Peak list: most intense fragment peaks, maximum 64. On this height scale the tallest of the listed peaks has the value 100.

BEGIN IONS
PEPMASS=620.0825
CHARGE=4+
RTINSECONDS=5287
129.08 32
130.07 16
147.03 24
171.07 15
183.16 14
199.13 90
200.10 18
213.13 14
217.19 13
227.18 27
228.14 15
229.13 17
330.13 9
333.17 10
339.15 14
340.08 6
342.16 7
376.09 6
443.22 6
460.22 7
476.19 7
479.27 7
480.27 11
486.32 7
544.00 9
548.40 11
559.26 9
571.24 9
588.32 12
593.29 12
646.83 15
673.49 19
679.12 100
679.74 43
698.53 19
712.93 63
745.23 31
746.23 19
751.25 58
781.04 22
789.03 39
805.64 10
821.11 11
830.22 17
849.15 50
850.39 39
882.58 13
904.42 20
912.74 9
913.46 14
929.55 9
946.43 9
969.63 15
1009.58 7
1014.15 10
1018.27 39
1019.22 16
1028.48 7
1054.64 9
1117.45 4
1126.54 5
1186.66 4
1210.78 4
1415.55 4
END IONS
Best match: ILDTPLQHSDFFNVKELFSVK
Chance of being right: 0.99
Chemical formula: C116H177N27O33
Precursor mass error: +0.3 ppm
Matched intensity: 49%
Source protein: Small ribosomal subunit protein uS2m (Mrps2, Q924T2)
Taxon: Mus musculus
Measured neutral mass: 2476.301 Da
Order not shown by the fragments: S9-D10, F12-E16, S19-V20
Annotation: 147.03 y1 | 333.17 y3 | 480.27 y4 | 593.29 y5 | 1210.78 y10 | 679.74 y11++ | 849.15 y14++ | 913.46 y15++ | 969.63 y16++ | 646.83 y16+++ | 1018.27 y17++ | 712.93 y18+++ | 1126.54 y19++ | 751.25 y19+++ | 789.03 y20+++ | 227.18 b2 | 342.16 b3 | 443.22 b4 | 460.22 b8++ | 129.08 y1-H2O | 229.13 y2-NH3 | 199.13 a2

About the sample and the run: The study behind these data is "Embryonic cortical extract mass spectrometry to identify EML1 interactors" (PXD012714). The specimen is from Mus musculus. The study looks for proteins that interact with the heterotopia-associated microtubule-associated protein EML1 in the developing mouse cortex. Strep-YFP-EML1 or Strep-YFP control baits purified from transfected 293F cells were incubated with embryonic day 13.5 cortex lysate, and the bound proteins were identified by mass spectrometry. Recorded for this sample: strain: Swiss; material: embryonic cerebral cortex lysate; time: embryonic day 13.5; extract: Strep-Tactin pull-down, on-bead tryptic digest. For digestion, trypsin was used. Note that the data were acquired on Orbitrap Fusion with HCD fragmentation. Fragment tolerance: 0.5 m/z.